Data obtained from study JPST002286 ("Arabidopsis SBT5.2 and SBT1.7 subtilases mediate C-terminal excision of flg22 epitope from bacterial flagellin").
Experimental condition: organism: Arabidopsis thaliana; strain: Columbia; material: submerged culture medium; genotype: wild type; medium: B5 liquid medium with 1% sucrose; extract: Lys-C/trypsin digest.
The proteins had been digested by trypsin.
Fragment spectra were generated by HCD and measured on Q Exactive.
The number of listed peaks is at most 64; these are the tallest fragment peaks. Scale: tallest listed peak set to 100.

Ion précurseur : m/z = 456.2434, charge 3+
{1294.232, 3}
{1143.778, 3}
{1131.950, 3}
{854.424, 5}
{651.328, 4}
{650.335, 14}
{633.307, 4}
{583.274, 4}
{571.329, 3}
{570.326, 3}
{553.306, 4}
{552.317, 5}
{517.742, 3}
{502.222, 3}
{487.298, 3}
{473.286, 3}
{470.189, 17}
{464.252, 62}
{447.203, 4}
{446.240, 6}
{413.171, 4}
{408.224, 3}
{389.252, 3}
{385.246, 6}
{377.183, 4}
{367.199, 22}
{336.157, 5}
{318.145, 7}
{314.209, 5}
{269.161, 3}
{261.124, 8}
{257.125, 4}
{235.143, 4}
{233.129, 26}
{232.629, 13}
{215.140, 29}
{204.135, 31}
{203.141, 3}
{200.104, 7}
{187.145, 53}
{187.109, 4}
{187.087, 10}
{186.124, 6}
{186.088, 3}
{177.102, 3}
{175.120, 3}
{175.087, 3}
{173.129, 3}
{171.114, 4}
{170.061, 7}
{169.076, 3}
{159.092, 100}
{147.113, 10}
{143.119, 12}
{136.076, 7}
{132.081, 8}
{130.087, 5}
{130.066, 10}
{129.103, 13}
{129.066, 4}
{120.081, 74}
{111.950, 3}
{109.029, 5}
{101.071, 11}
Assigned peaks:
* 147.113 = y1 +K
* 204.135 = y2 +G
* 367.199 = y3 +Y
* 464.252 = y4 +P
* 232.629 = y4^2
* 650.335 = y5 +W
* 854.424 = y7 +GF
* 215.140 = b2 +TL
* 314.209 = b3 +V
* 385.246 = b4 +A
* 570.326 = b6 +QG
* 129.103 = y1-18
* 130.087 = y1-17
* 186.124 = y2-18
* 187.109 = y2-17
* 446.240 = y4-18
* 633.307 = y5-17
* 552.317 = b6-18
* 187.145 = a2
* 143.119 = internal VA-28
* 171.114 = internal VA
* 186.088 = internal QG
* 200.104 = internal AQ
* 233.129 = internal PY-28
* 257.125 = internal AQG
* 261.124 = internal PY
* 318.145 = internal PYG
* 447.203 = internal WPY
* 101.071 = Q immonium
* 120.081 = F immonium
* 136.076 = Y immonium
* 159.092 = W immonium
Best hit: TLVAQGFWPYGK
Chance of being right: 99%
Modifications: none; Calculated mass: 1365.7081 Da; Neutral mass: 1365.708 Da; Residues whose order the peaks leave open: T1-L2